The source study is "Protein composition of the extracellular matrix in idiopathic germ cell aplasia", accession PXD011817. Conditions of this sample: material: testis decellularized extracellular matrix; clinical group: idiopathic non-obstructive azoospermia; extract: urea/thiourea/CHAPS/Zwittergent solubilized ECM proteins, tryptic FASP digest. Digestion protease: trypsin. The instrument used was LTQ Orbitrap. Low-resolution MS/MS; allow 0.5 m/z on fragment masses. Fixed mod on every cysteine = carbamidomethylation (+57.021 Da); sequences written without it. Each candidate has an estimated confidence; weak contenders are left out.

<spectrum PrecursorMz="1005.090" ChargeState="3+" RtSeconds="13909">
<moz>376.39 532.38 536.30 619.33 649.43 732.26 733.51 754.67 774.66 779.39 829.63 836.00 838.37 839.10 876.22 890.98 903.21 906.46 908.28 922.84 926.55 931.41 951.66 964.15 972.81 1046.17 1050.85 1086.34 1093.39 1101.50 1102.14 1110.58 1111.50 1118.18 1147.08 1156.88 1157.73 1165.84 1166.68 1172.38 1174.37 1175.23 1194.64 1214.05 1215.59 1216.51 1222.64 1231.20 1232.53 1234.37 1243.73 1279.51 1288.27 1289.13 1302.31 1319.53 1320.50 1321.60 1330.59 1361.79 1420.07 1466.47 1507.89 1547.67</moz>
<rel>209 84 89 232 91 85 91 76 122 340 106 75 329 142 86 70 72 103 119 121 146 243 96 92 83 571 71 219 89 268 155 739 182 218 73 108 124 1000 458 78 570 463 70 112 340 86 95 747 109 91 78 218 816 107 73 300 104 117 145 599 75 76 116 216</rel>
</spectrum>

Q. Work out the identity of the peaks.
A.
376.39	y3 +SNR
532.38	y5 +GV
619.33	y6 +S
779.39	y7 +C
926.55	y8 +F
1215.59	y10 +EC
1330.59	y11 +D
1547.67	y13 +GC
774.66	y13^2+
838.37	y14^2+ +K
931.41	y15^2+ +W
1046.17	y17^2+ +DN
1110.58	y18^2+ +E
1174.37	y19^2+ +Q
1231.20	y20^2+ +L
1288.27	y21^2+ +N
1361.79	y22^2+ +F
908.28	y22^3+
1118.18	b18^2+
1319.53	b22^2+
1420.07	b24^2+ +SN
829.63	y14-H2O^2+
1101.50	y18-H2O^2+
536.30	b5-NH3
649.43	b6-NH3
906.46	b8-NH3
1321.60	b11-NH3
890.98	b15-H2O^2+
1232.53	b20-H2O^2+
1216.51	y10 M+1

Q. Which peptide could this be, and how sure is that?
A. SGFFNLQEDNWKGCDECFCSGVSNR
Posterior probability: 99%
Runners-up: n/a

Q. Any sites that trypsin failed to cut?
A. 1, after K12.

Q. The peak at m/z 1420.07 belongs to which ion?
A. The peak at m/z 1420.07 comes from b24^2+, that is, the first 24 residues (SGFFNLQEDNWKGCDECFCSGVSN), charge 2+.

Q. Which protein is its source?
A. Laminin subunit alpha-2 (LAMA2, P24043), residues 502 to 526.